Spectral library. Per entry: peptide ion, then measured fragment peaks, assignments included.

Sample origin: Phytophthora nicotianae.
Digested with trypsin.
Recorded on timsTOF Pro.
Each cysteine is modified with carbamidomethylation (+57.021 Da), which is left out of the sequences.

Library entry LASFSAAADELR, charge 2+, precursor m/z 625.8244
272.162=5.1 = b3+
322.143=4.0 = int SFS
391.237=4.9
401.224=3.2 = b4-H2O+
407.253=1.9
417.234=4.2
418.251=1.6
427.226=1.8
430.226=1.5
443.227=2.1
446.207=3.8
478.270=1.9
487.226=2.5
510.761=1.6
517.242=2.6
524.752=1.7 = y10-H2O++
532.277=7.2 = y4+
535.280=2.0
539.275=2.4
541.281=2.6
552.267=1.6
559.274=4.3
570.300=3.1
585.319=1.9
598.814=1.5
602.298=2.3
603.316=30.1 = y5+
667.360=1.8
674.351=57.5 = y6+
676.349=2.7
732.438=1.6
739.057=1.5
745.388=62.7 = y7+
761.303=2.3
764.431=1.8
812.444=3.2
814.409=2.9 = y8-H2O+
816.406=2.2 = b9-H2O+
819.376=3.2
821.374=2.7
826.369=2.2
832.418=100.0 = y8+
833.521=2.9
861.443=1.7
868.453=14.6
909.464=1.6
979.487=36.7 = y9+
1029.499=2.5
1038.542=9.5
1048.512=2.7 = y10-H2O+
1049.515=8.0
1050.534=2.9
1065.544=5.1
1066.517=61.0 = y10+
1072.856=1.5
1137.568=14.8 = y11+
1139.592=1.5
1147.535=3.6
1181.689=4.2
1232.640=15.8
1250.667=17.9
1394.761=3.7
1396.772=1.8
1476.780=2.3
Match confidence: near certain, 99%

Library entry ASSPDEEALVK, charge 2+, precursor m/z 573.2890
294.153=1.2
304.157=1.7
335.133=1.6
402.715=1.5
417.653=1.7
429.518=1.9
451.741=2.7
453.186=1.6
468.676=1.2
470.177=1.5
485.752=5.2
495.136=1.3
513.125=1.5
518.216=1.6
518.755=2.2
523.221=1.3
533.759=2.5
540.199=2.6
542.205=1.3
550.291=1.5
551.783=1.6
555.278=2.3
559.347=2.7 = y5+
613.239=2.0
616.352=1.4
632.268=1.2
635.277=1.5
655.296=3.2 = int PDEEAL
671.341=1.4
680.271=1.1
688.388=5.4 = y6+
697.289=1.3
717.284=1.2
717.427=1.2
731.391=2.2
736.331=1.8
742.347=2.0
754.360=3.6
786.369=1.2
803.420=14.3 = y7+
809.428=1.2
818.444=1.7
831.432=1.2
844.423=2.2
853.394=1.6
891.355=1.4
898.444=5.7
900.471=100.0 = y8+
901.682=1.8
916.467=3.6
917.456=8.7
931.542=1.7
951.488=1.4
969.496=20.2 = y9-H2O+
987.499=47.3 = y9+
1016.376=1.8
1023.494=4.2
1027.248=2.3
1040.519=1.3
1074.541=3.0 = y10+
1084.522=8.6
1127.557=4.6
1146.578=14.5
1458.733=2.9
Match confidence: near certain, 99%

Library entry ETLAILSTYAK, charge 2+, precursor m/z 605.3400
275.163=7.5
303.159=3.7
308.165=3.6
326.173=11.3 = b3-H2O+
347.185=1.5
369.219=2.3
381.217=3.3 = y3+
397.208=8.5 = b4-H2O+
404.207=8.7
415.219=1.5 = b4+
420.246=1.9
430.094=1.7
469.230=2.4
479.765=5.0
482.286=4.5
484.270=1.5
487.246=2.5
490.292=1.6 = y9++
505.249=1.6
507.327=6.6
510.295=6.1 = b5-H2O+
512.289=2.6
524.297=1.5
528.311=3.0 = b5+
537.306=4.1
551.327=1.5
562.301=1.5
565.248=1.7
567.313=1.9
569.299=16.1 = y5+
571.338=2.0
581.299=1.9
589.204=1.8
634.375=10.8
634.547=1.7
661.370=2.9
664.365=1.7 = y6-H2O+
682.379=41.2 = y6+
699.374=1.9
705.409=12.7
707.421=2.3
733.384=1.6
774.457=4.1
788.440=4.6
795.458=37.2 = y7+
806.457=25.5
807.566=1.6
861.491=3.2
863.477=14.0
866.503=39.9 = y8+
871.488=1.9
889.493=5.1
907.503=100.0
910.376=3.1
918.508=2.1
959.532=2.5
967.464=1.7
979.595=13.9 = y9+
1002.569=1.9
1020.593=3.7
1025.458=2.5
1081.630=2.7
1099.548=1.7
1191.615=6.4
Match confidence: near certain, 99%

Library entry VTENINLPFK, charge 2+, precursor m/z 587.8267
311.176=1.8
312.158=4.0 = b3-H2O+
339.169=2.1 = int ENI-H2O
342.179=2.0 = int NIN
345.140=2.2 = int TEN
357.179=1.7 = int ENI
391.236=27.2 = y3+
399.188=1.6
444.208=7.3 = b4+
471.232=1.9
504.321=9.5 = y4+
512.276=1.9
520.283=1.7
523.724=1.6
540.266=3.9 = b5-NH3+
556.292=3.7
570.312=2.7
572.271=1.9
578.817=3.6
584.306=3.6
601.340=2.1 = y5-NH3+
618.364=40.6 = y5+
626.312=2.1
629.342=3.6
640.368=2.0
654.311=4.3 = b6-NH3+
668.331=3.6
671.351=2.6
685.360=2.9
701.415=1.9
712.386=1.7
718.386=1.7
731.449=26.7 = y6+
741.438=5.0
766.395=2.0
767.397=5.5 = b7-NH3+
783.870=3.7
784.410=8.0
810.440=2.1
828.460=5.2 = y7-NH3+
845.493=64.8 = y7+
917.485=2.0
934.465=6.2
939.461=3.5
956.524=4.1 = y8-H2O+
957.517=12.0 = y8-NH3+
974.535=100.0 = y8+
976.544=4.2
985.504=6.5
1014.569=2.1
1028.553=2.3 = b9+
1057.657=11.8
1058.559=4.6 = y9-NH3+
1060.574=3.1
1075.585=67.3 = y9+
1085.567=9.0
1087.554=2.3
1107.632=2.7
1129.637=2.8
1157.642=16.4
1174.628=13.4
1433.730=1.9
1459.817=2.3
1480.682=3.1
Match confidence: near certain, 99%

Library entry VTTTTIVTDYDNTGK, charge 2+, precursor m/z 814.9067
284.167=2.6
385.212=8.9 = b4-H2O+
387.191=2.9
403.227=3.4
415.257=2.6 = int TTIV
450.235=2.8
468.249=11.2
482.258=2.5
486.256=19.8 = b5-H2O+
500.281=5.9
504.271=12.0 = b5+
515.297=1.8
518.285=2.2
534.256=3.7 = y5+
563.321=6.1
571.349=2.3
575.238=2.3
581.330=15.3
585.313=1.8
589.354=5.7 = a6+
599.343=30.5 = b6-H2O+
617.352=29.7 = b6+
623.799=1.8
674.811=2.7
680.401=6.0
688.427=3.5 = a7+
696.836=5.1
697.319=10.0 = y6+
698.410=6.4 = b7-H2O+
700.403=3.2
705.840=2.9 = y13-H2O++
714.842=6.1 = y13++
716.423=11.2 = b7+
734.359=2.4
741.361=2.3
747.351=4.3
765.874=2.2
783.877=3.2
788.388=2.7
797.895=2.4
799.462=2.4 = b8-H2O+
812.342=28.4 = y7+
817.472=3.3 = b8+
883.464=3.0
895.384=2.4 = y8-H2O+
913.391=92.9 = y8+
932.518=1.9
1012.461=100.0 = y9+
1125.547=38.5 = y10+
1211.556=2.0
1226.597=26.5 = y11+
1301.614=2.6
1327.633=11.7 = y12+
1394.668=4.8
1411.668=5.0 = y13-NH3+
1414.732=3.5
1428.702=6.6 = y13+
1429.687=8.6
1529.737=10.2 = y14+
1565.743=2.7
1574.765=5.1
1592.783=53.2
1610.790=29.7
1628.806=97.9 = parent+
Match confidence: near certain, 99%